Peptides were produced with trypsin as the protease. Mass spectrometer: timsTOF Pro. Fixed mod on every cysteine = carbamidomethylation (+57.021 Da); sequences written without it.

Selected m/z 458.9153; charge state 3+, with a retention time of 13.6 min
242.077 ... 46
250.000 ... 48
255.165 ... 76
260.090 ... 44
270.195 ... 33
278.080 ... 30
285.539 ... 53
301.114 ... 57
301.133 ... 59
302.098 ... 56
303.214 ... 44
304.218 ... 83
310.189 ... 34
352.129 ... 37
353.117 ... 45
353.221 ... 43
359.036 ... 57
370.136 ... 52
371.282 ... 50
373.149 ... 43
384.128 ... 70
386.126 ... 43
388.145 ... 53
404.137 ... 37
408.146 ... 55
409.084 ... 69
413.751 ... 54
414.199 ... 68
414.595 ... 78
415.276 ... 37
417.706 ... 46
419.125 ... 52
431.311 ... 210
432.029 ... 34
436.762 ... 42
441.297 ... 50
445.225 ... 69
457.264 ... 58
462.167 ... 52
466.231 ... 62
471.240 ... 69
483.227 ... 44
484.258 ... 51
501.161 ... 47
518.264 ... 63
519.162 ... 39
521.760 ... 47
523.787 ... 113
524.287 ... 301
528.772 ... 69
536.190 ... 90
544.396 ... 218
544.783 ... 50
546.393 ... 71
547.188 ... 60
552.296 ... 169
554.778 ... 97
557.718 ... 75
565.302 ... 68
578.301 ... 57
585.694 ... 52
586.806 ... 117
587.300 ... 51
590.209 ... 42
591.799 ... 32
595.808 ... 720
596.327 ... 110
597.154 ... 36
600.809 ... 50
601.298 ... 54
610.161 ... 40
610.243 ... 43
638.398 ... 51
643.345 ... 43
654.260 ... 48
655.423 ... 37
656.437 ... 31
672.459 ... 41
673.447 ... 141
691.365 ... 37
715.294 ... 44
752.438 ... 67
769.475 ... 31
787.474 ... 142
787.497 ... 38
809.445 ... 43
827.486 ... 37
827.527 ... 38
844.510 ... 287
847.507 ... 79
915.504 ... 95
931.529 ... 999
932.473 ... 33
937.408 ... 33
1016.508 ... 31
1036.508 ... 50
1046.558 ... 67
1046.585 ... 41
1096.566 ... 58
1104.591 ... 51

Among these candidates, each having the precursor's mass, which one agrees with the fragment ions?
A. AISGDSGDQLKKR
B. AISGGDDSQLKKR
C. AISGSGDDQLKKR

A, i.e. AISGDSGDQLKKR. The number of matched b and y ions is 12 for A, 9 for B and 10 for C.

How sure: 99%
Ions assigned:
y2 303.214
y3 431.311
y4 544.396
y5 672.459
y6 787.474
y7 844.510
y8 931.529
y9 1046.558
y9^2+ 523.787
y10^2+ 552.296
y11^2+ 595.808
b12^2+ 600.809
y5-NH3 655.423
y6-H2O 769.475
y7-NH3 827.486
y7-H2O^2+ 413.751
y8-H2O^2+ 457.264
y11-H2O^2+ 586.806
y11-NH3^2+ 587.300
y12-H2O^2+ 643.345
b12-H2O^2+ 591.799
internal-SGD-H2O 242.077
internal-SGD 260.090
internal-GDQ 301.114
internal-SGDQ 388.145
internal-GDQL 414.199